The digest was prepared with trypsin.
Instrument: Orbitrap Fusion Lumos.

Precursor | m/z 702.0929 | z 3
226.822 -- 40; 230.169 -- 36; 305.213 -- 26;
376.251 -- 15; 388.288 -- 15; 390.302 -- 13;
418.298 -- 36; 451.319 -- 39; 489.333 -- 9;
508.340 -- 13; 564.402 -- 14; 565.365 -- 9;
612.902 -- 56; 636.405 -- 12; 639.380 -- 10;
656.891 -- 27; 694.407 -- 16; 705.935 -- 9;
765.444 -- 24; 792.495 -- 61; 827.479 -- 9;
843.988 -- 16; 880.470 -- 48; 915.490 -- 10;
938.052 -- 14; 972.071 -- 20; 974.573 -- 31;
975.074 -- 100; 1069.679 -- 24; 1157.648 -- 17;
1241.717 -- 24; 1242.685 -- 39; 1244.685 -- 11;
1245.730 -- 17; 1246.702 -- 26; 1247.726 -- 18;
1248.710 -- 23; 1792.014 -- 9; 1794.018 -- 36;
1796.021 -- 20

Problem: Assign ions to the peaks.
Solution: 451.319 y1, 564.402 y2, 792.495 y4, 612.902 y5 2+, 705.935 y7 2+, 843.988 y9 2+, 418.298 b1, 565.365 b2, 694.407 b3, 765.444 b4, 880.470 b5, 656.891 b6 2+, 827.479 b9 2+, 390.302 a1, 305.213 whole tag

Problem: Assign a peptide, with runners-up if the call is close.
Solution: (tmtpro)-IFEAN(deam)K(tmtpro)PMLK(tmtpro)
Confidence: 99%
Could also be: none

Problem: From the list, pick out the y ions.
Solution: y1, y2, y4, y5, y7 and y9.